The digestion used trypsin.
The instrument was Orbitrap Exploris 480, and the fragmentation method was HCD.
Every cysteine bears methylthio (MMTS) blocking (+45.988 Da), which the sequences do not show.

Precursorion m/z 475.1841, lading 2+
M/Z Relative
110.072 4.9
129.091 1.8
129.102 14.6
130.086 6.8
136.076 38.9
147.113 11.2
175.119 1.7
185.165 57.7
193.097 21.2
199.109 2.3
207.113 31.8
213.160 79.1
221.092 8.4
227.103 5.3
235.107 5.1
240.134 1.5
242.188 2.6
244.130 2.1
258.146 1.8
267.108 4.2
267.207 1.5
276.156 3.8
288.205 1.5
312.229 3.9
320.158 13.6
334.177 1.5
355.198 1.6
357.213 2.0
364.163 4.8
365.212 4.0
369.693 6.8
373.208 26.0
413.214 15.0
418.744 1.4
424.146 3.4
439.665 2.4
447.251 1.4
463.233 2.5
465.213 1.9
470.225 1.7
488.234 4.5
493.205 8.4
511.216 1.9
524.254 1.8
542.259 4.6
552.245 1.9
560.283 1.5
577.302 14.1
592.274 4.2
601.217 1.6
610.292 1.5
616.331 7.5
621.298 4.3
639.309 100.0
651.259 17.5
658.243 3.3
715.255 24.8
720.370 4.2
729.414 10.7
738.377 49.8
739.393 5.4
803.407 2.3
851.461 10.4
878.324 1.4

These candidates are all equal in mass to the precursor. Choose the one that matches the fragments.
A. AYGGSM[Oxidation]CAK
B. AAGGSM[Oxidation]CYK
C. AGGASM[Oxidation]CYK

Candidate A: AYGGSM[Oxidation]CAK.

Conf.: very high, 99%
What each peak is: 136.076 = imm(Y) | 207.113 = a2 | 715.255 = y7 | 651.259 = y7-CH4SO | 129.102 = y1-H2O | 147.113 = y1 | 130.086 = y1-NH3 | 235.107 = b2 | 658.243 = y6 | 439.665 = y8²⁺ | 601.217 = y5 | 878.324 = y8
Apparently also in the isolation window: VLVPEHEK/2 at m/z 475.77, with 213.160 = b2 | 276.156 = y2 | 312.229 = b3 | 413.214 = y3 | 542.259 = y4 | 639.309 = y5 | 738.377 = y6 | 851.461 = y7